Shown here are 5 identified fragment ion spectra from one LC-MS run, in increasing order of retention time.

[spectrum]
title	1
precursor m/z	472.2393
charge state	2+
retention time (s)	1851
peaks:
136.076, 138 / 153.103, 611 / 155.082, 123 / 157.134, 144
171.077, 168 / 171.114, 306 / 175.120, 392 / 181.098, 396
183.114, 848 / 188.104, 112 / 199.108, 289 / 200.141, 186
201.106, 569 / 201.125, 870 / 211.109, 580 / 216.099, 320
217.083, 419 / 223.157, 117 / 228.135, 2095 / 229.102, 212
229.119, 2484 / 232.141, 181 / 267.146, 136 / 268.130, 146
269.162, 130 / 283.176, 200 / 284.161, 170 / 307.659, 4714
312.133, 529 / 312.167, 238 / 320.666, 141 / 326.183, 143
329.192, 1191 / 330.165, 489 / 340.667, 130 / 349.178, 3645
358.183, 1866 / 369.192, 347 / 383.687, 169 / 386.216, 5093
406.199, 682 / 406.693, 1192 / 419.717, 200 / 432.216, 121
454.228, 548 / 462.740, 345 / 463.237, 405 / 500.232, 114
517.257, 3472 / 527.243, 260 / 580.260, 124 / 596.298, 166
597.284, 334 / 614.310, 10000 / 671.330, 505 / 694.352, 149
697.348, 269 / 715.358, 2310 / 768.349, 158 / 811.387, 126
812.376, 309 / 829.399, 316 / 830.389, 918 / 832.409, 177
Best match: LN[Deamidated]TPMGPGR
P(correct): 98%
Molecular formula: C39H66N12O13S | Explained intensity: 81% | Bonds covered: 8 of 8 | Species: Homo sapiens | Residues whose order the peaks leave open: none
Fragment matches: 614.31 = y6+ | 386.22 = y4+ | 307.66 = y6++ | 349.18 = y7-H2O++ | 517.26 = y5+ | 229.12 = b2+ | 715.36 = y7+ | 358.18 = y7++ | 406.69 = y8-H2O++ | 329.19 = y3+ | 830.39 = y8+ | 201.13 = a2+ | 211.11 = b2-H2O+ | 201.11 = int PM-CO | 330.17 = b3+ | 217.08 = int N[Deamidated]T | 463.24 = parent-H2O++ | 181.10 = int TP-H2O | 175.12 = y1+ | 369.19 = y4-NH3+ | 597.28 = y6-NH3+ | 812.38 = y8-H2O+ | 171.11 = int TP-CO | 199.11 = int TP | 697.35 = y7-H2O+ | 312.17 = y3-NH3+ | 229.10 = int PM | 232.14 = y2+ | 155.08 = int GP | 500.23 = y5-NH3+

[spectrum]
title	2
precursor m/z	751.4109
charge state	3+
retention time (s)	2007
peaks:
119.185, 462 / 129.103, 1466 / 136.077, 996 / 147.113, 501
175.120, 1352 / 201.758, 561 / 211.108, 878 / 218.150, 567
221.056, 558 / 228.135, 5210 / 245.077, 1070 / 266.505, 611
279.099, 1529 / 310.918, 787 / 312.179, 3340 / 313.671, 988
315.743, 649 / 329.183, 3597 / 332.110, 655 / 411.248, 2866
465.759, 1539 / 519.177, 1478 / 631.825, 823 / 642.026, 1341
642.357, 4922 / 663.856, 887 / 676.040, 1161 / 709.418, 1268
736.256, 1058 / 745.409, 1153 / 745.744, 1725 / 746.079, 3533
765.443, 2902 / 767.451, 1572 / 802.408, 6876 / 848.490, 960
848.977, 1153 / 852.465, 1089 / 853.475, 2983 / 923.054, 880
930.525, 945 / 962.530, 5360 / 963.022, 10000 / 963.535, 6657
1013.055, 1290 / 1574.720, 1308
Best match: LNTPMGPGRTVVVKGEVNANAK
P(correct): 90%
Molecular formula: C96H166N30O30S | Explained intensity: 38% | Bonds covered: 7 of 21 | Species: Homo sapiens | Residues whose order the peaks leave open: L1-N2, P4-M5, G6-V13, G15-N20
Fragment matches: 802.41 = y8+ | 962.53 = y19++ | 228.14 = b2+ | 329.18 = b3+ | 746.08 = parent-NH3+++ 13C | 745.74 = parent-NH3+++ | 465.76 = y9++ | 129.10 = y1-H2O+ | 642.03 = y19+++ | 1013.06 = y20++ | 745.41 = parent-H2O+++ | 848.49 = y17++ | 211.11 = b2-NH3+ | 218.15 = y2+ | 147.11 = y1+

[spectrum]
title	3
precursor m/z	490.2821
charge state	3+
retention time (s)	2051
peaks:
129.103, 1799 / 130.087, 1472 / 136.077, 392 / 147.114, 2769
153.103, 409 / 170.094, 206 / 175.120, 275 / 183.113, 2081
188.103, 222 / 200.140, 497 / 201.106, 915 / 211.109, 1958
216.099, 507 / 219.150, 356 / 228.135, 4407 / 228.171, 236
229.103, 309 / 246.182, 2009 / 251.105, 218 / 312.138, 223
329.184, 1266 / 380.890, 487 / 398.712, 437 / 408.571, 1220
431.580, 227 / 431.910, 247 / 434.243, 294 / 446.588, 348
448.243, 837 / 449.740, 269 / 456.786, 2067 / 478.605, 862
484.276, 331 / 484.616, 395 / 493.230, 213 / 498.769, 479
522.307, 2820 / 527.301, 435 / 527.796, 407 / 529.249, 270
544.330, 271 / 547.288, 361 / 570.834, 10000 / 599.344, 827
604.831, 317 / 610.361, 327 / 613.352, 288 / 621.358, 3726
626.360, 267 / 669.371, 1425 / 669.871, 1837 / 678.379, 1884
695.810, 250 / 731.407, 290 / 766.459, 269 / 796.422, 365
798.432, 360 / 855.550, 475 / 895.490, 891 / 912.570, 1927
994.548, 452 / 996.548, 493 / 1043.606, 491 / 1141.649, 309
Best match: LNTPMGPGRTVVVK
P(correct): 99%
Molecular formula: C64H113N19O18S | Explained intensity: 72% | Bonds covered: 8 of 13 | Species: Homo sapiens | Residues whose order the peaks leave open: P7-V12
Fragment matches: 570.83 = y11++ | 228.14 = b2+ | 621.36 = y12++ | 522.31 = y10++ | 147.11 = y1+ | 456.79 = y9++ | 246.18 = y2+ | 211.11 = b2-NH3+ | 912.57 = y9+ | 678.38 = y13++ | 669.87 = y13-NH3++ | 129.10 = y1-H2O+ | 130.09 = y1-NH3+ | 669.37 = y13-H2O++ | 329.18 = b3+ | 201.11 = int PM-CO | 216.10 = int NT | 200.14 = a2+ | 1043.61 = y10+ | 380.89 = y11+++ | 855.55 = y8+ | 484.28 = parent-H2O+++ | 229.10 = int PM | 228.17 = y2-H2O+ | 188.10 = int NT-CO

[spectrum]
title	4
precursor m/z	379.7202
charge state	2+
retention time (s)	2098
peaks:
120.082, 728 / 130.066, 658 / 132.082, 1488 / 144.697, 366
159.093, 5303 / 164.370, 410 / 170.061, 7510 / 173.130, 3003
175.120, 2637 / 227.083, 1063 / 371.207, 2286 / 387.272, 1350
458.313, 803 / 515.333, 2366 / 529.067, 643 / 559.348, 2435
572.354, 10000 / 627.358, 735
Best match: WGQLVR
P(correct): 98%
Molecular formula: C35H55N11O8 | Explained intensity: 55% | Bonds covered: 4 of 5 | Species: Homo sapiens | Residues whose order the peaks leave open: L4-V5
Fragment matches: 572.35 = y5+ | 159.09 = immonium W | 175.12 = y1+ | 515.33 = y4+ | 371.21 = parent-NH3++ | 387.27 = y3+

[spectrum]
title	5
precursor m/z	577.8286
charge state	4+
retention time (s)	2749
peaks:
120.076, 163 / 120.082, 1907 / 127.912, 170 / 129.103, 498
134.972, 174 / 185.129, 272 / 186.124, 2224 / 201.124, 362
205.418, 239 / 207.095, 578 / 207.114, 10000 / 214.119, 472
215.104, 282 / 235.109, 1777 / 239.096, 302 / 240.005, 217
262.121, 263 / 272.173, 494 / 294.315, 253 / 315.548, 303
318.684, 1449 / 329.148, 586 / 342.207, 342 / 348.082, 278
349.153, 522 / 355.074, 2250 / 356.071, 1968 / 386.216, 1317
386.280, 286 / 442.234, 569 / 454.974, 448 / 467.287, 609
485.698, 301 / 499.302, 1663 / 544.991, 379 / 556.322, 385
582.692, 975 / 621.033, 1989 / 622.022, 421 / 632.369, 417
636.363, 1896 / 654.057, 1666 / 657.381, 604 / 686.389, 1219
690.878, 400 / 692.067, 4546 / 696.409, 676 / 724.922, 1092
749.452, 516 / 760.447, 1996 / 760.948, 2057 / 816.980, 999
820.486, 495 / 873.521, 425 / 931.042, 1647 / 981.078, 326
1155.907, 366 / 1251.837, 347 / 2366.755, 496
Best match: SFNVDLLAGKSKDIALHLNPR
P(correct): 99%
Molecular formula: C103H170N30O30 | Explained intensity: 78% | Bonds covered: 16 of 20 | Species: Homo sapiens | Residues whose order the peaks leave open: S1-F2, S11-D13, P20-R21
Fragment matches: 207.11 = a2+ | 692.07 = y19+++ | 186.12 = int GK | 760.95 = y14++ 13C | 760.45 = y14++ | 621.03 = y17+++ | 120.08 = immonium F | 636.36 = y5+ | 235.11 = b2+ | 654.06 = y18+++ | 499.30 = y4+ | 931.04 = y17++ | 318.68 = y5++ | 386.22 = y3+ | 724.92 = y13++ | 816.98 = y15++ | 582.69 = y16+++ | 696.41 = y12++ | 467.29 = y8++ | 329.15 = int NVD | 442.23 = int NVDL | 349.15 = b3+ | 749.45 = y6+ | 820.49 = y7+ | 272.17 = y2+ | 214.12 = int NV | 873.52 = y16++ | 632.37 = y11++ | 544.99 = y15+++ | 342.21 = int DLL | 215.10 = int VD | 185.13 = int LA | 262.12 = int FN

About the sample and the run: The sample was obtained from Homo sapiens. enzyme=trypsin. Peptide fragmentation: HCD.